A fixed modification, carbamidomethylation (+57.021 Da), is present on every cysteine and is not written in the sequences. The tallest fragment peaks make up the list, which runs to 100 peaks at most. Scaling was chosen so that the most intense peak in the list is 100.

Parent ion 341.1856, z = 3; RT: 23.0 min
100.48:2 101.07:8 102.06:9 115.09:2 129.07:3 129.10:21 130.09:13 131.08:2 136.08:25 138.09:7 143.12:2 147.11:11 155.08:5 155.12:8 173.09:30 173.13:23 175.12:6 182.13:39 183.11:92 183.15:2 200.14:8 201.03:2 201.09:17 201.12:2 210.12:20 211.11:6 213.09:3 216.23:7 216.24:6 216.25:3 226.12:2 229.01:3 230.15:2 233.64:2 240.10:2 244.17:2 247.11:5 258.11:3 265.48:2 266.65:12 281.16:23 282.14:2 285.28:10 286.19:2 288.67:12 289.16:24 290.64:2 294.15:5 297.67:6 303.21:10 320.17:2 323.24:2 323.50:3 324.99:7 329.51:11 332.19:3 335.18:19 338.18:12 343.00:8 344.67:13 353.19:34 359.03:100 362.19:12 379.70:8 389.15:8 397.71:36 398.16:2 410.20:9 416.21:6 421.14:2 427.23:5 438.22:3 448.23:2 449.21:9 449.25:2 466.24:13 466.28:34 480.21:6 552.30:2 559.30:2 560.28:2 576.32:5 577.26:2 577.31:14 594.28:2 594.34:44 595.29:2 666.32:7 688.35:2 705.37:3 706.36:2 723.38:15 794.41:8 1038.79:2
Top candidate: QVAEQYRK
Posterior probability: 99%
Modified residues: none; Formula: C44H72N14O14; Matched intensity: 43%; Bond coverage: 6 of 7; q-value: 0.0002; Precursor neutral mass: 1020.535 Da; Residues whose order the peaks leave open: Q1-V2
Explained peaks:
m/z 147.11: y(1)
m/z 303.21: y(2)
m/z 466.28: y(3)
m/z 233.64: y(3)^2
m/z 594.34: y(4)
m/z 297.67: y(4)^2
m/z 723.38: y(5)
m/z 362.19: y(5)^2
m/z 794.41: y(6)
m/z 397.71: y(6)^2
m/z 265.48: y(6)^3
m/z 438.22: b(7)^2
m/z 129.10: y(1)-H2O
m/z 130.09: y(1)-NH3
m/z 286.19: y(2)-NH3
m/z 449.25: y(3)-NH3
m/z 576.32: y(4)-H2O
m/z 577.31: y(4)-NH3
m/z 289.16: y(4)-NH3^2
m/z 705.37: y(5)-H2O
m/z 353.19: y(5)-H2O^2
m/z 210.12: b(2)-H2O
m/z 211.11: b(2)-NH3
m/z 281.16: b(3)-H2O
m/z 282.14: b(3)-NH3
m/z 410.20: b(4)-H2O
m/z 101.07: a(1)
m/z 200.14: a(2)
m/z 335.18: precursor-H2O^3
m/z 448.23: internal QYR
m/z 102.06: Imm-E
m/z 136.08: Imm-Y

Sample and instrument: The specimen is from Nautilia sp. PV-1. Cells lysed in Laemmli buffer with sonication and urea, SDS-PAGE gel bands trypsin-digested, peptides desalted on a precolumn and separated on a 75 µm nano column; label-free spectral counting on Q Exactive HF with nanoelectrospray. The sample: strain: PV-1; material: cells; genome: NZ_CP026530. The digestion used trypsin. The spectra were recorded on Q Exactive HF.